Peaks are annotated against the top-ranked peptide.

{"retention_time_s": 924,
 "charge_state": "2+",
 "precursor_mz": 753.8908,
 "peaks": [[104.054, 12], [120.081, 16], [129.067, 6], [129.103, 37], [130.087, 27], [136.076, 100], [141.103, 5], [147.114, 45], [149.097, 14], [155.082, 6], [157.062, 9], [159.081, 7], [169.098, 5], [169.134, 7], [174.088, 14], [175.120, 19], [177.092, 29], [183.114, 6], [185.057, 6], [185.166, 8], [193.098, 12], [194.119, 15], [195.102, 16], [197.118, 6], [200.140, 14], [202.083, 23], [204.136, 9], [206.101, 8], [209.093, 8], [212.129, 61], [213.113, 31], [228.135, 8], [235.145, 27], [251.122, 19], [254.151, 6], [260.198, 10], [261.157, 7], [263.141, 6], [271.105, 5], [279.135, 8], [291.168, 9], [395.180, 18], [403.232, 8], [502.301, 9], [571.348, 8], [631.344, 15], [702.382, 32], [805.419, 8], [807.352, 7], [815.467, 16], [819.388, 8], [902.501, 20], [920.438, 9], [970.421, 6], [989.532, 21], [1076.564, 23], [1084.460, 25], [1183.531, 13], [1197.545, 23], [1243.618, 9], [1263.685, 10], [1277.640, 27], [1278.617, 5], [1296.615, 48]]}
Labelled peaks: y1 +R at 175.120 | y3 +ID at 403.232 | y4 +V at 502.301 | y5 +E at 631.344 | y6 +A at 702.382 | y7 +L at 815.467 | y8 +S at 902.501 | y9 +S at 989.532 | y10 +S at 1076.564 | y12 +NS at 1277.640
Best candidate: KTNSSSSLAEVIDR 0.90
Modifications: none | Chemical formula: C61H107N19O25 | Backbone bonds with an ion: 10 of 13 | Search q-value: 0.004 | Measured neutral mass: 1505.767 Da

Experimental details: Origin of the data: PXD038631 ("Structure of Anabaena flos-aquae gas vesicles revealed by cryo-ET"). Sample species: Dolichospermum flos-aquae 04-10. Purified native gas vesicles in HEPES cross-linked with BS3 or DSSO, quenched with Tris, S-Trap trypsin digestion; nanoLC C18 Aurora column, 43 min gradient, positive mode DDA top-12 on Q Exactive HF. Proteolytic enzyme: trypsin. The spectra come from Q Exactive HF, and fragmentation was by HCD.